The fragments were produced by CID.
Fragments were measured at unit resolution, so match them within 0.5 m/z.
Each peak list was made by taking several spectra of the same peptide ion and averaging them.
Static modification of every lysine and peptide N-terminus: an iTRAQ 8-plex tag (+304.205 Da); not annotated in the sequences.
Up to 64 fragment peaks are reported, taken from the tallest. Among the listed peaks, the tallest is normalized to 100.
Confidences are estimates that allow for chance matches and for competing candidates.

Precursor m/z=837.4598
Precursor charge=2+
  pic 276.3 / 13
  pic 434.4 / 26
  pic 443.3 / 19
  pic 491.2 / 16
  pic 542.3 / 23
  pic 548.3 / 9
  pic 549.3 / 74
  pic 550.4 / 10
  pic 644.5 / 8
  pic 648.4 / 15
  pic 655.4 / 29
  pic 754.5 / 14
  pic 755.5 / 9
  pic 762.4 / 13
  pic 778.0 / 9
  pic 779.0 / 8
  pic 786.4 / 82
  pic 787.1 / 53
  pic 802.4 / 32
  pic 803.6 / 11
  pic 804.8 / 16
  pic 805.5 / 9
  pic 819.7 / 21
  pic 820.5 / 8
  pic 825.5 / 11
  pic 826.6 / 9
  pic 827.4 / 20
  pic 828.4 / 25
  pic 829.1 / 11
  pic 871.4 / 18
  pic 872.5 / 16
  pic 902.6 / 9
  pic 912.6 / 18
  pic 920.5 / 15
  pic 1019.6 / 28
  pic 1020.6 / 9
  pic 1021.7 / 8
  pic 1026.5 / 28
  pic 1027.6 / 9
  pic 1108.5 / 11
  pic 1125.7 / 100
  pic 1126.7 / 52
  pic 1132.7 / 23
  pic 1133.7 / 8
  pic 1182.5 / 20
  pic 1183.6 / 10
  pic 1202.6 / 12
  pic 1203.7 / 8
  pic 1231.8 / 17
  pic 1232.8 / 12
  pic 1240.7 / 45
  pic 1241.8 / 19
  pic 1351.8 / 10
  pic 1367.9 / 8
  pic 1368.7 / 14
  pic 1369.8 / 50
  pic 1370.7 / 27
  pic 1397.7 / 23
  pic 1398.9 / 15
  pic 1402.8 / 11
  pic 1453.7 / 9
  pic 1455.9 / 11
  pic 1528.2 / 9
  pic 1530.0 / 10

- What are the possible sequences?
  EDVNSAVIVGNPR 0.99

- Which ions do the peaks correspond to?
  m/z 434.4: b1+
m/z 443.3: y4+
m/z 542.3: y5+
m/z 549.3: b2+
m/z 550.4: b2+ isotope
m/z 648.4: b3+
m/z 655.4: y6+
m/z 754.5: y7+
m/z 755.5: y7+ isotope
m/z 762.4: b4+
m/z 825.5: y8+
m/z 828.4: precursor-H2O++
m/z 902.6: b6-H2O+
m/z 912.6: y9+
m/z 920.5: b6+
m/z 1019.6: b7+
m/z 1020.6: b7+ isotope
m/z 1026.5: y10+
m/z 1027.6: y10+ isotope
m/z 1125.7: y11+
m/z 1126.7: y11+ isotope
m/z 1132.7: b8+
m/z 1133.7: b8+ isotope
m/z 1231.8: b9+
m/z 1232.8: b9+ isotope
m/z 1240.7: y12+
m/z 1241.8: y12+ isotope
m/z 1402.8: b11+